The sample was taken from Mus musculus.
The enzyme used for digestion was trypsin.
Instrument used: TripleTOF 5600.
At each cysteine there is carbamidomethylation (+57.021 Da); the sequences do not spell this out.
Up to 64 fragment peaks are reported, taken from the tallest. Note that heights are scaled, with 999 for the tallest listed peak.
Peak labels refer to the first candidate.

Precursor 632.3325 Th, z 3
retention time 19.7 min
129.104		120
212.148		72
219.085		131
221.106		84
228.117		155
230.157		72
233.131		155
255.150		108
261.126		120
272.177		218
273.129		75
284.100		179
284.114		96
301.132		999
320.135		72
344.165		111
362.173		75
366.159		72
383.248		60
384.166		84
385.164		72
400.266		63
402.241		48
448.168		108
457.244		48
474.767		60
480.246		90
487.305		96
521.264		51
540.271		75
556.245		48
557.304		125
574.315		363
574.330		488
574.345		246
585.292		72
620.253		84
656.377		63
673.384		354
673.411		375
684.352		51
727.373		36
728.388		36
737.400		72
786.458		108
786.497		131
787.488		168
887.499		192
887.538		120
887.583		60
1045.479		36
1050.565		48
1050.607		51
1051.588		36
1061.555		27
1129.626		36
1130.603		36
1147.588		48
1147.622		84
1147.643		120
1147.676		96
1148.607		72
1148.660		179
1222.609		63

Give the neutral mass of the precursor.
1893.976 Da [(m/z − 1.00728) × 3].

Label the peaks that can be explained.
233.131 is int(PY-CO) | 255.150 is y2-NH3 | 261.126 is int(PY) | 272.177 is y2 | 273.129 is a2 | 301.132 is b2 | 344.165 is int(PYT-H2O) | 362.173 is int(PYT) | 366.159 is b6-NH3++ | 383.248 is y3-NH3 | 400.266 is y3 | 448.168 is b3 | 487.305 is y4 | 557.304 is y5-NH3 | 574.330 is y5 | 620.253 is b5 | 656.377 is y6-NH3 | 673.411 is y6 | 684.352 is b6-CH4SO | 786.497 is y7 | 887.538 is y8 | 1050.607 is y9 | 1129.626 is y10-H2O | 1130.603 is y10-NH3 | 1147.643 is y10 | 1222.609 is b10

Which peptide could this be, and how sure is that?
YHM(+15.99)ATKPYTIVSSKPR (99%)

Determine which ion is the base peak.
m/z 301.132 represents b2, namely the first 2 residues (YH), charge 1+.

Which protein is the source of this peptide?
NADH dehydrogenase [ubiquinone] 1 beta subcomplex subunit 6 (Ndufb6, Q3UIU2), residues 88 to 103.